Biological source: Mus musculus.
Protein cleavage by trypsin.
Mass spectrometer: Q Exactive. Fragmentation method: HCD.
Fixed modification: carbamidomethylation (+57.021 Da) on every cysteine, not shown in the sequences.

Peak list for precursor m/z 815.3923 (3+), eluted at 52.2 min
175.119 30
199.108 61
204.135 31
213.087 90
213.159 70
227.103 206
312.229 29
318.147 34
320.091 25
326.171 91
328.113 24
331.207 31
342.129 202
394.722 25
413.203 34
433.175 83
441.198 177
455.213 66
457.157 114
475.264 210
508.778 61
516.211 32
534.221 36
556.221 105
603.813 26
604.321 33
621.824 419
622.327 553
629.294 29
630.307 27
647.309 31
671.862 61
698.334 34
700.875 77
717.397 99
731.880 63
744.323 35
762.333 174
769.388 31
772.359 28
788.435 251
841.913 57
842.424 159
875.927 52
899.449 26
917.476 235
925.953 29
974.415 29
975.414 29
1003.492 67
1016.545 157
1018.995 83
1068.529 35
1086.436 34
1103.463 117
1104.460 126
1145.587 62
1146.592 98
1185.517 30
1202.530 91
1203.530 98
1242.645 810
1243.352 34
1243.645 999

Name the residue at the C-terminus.
Arginine, i.e. R.

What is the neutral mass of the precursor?
The value is 2443.155 Da, the product of (m/z − 1.00728) and 3.

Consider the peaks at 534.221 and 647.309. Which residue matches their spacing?
They sit 113.088 apart, and that matches leucine or isoleucine (L/I) (residue mass 113.084).

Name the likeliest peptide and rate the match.
LGM[Oxidation]DTLDPDEVPEVEAK[GG]GSGVR [99%]

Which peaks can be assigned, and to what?
- y1, 175.12
- y3, 331.21
- y5, 475.26
- y6, 717.40
- y7, 788.44
- y7^2+, 394.72
- y8, 917.48
- y9, 1016.55
- y9^2+, 508.78
- y10, 1145.59
- y11, 1242.65
- y11^2+, 621.82
- y15^2+, 841.91
- y16^2+, 899.45
- b3, 318.15
- b4, 433.18
- b5, 534.22
- b6, 647.31
- b7, 762.33
- b9, 974.42
- b10, 1103.46
- b11, 1202.53
- b5-H2O, 516.21
- b6-H2O, 629.29
- b7-CH4SO, 698.33
- b7-H2O, 744.32
- int(PE-CO), 199.11
- int(DP), 213.09
- int(PE), 227.10
- int(GM[Oxidation]D), 320.09
- int(LDP), 326.17
- int(DPD), 328.11
- int(PDE), 342.13
- int(LDPD), 441.20
- int(EVPE), 455.21
- int(DPDE), 457.16
- y11^2+ 13C, 622.33
- b9 13C, 975.41
- b10 13C, 1104.46
- b11 13C, 1203.53
- y11 13C, 1243.65

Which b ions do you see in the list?
b3, b4, b5, b6, b7, b9, b10 and b11.

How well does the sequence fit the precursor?
Referenced to the computed m/z of 815.3918, the error is +0.6 ppm.